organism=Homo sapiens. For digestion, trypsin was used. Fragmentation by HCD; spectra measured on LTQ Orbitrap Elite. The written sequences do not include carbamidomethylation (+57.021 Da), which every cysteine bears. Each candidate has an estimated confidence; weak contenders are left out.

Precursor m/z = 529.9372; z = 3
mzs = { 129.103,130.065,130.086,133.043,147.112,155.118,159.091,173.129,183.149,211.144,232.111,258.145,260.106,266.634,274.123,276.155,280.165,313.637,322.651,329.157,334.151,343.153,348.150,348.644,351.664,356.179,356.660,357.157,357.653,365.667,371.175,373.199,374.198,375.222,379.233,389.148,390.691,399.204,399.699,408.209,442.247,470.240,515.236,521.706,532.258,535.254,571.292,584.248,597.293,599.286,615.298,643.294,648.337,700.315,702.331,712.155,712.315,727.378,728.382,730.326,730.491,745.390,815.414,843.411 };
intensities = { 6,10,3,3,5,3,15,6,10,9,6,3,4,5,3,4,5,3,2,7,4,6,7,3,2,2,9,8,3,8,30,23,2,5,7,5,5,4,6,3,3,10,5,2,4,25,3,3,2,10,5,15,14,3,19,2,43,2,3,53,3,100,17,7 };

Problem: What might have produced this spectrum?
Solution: DGRWQSIPLCVEK (prob. 99%)

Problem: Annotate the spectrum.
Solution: 129.10 is y1-H2O | 130.09 is y1-NH3 | 133.04 is immonium C(cam) | 147.11 is y1 | 159.09 is immonium W | 183.15 is int. IP-CO | 211.14 is int. IP | 232.11 is int. CV-CO | 258.15 is y2-H2O | 260.11 is int. CV | 274.12 is int. LC | 276.16 is y2 | 313.64 is b5-NH3^2+ | 329.16 is b3 | 356.66 is b6-H2O^2+ | 357.16 is b6-NH3^2+ | 365.67 is b6^2+ | 371.18 is int. PLC | 373.20 is y6^2+ | 375.22 is y3 | 389.15 is int. CVE | 470.24 is int. PLCV | 515.24 is b4 | 535.25 is y4 | 599.29 is int. PLCVE | 615.30 is a5 | 643.29 is b5 | 648.34 is y5 | 702.33 is a6 | 712.32 is b6-H2O | 727.38 is y6-H2O | 730.33 is b6 | 745.39 is y6 | 815.41 is a7 | 843.41 is b7

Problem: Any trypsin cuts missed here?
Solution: 1; cleavage was missed after R3.

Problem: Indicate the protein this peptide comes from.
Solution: Complement factor H (CFH, P08603), residues 855 to 867.

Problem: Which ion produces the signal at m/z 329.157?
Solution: m/z: 329.157 | Ion: b3 | Description: the first 3 residues (DGR), charge 1+

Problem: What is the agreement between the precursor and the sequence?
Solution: m/z (calc) = 529.9364; error = +1.4 ppm.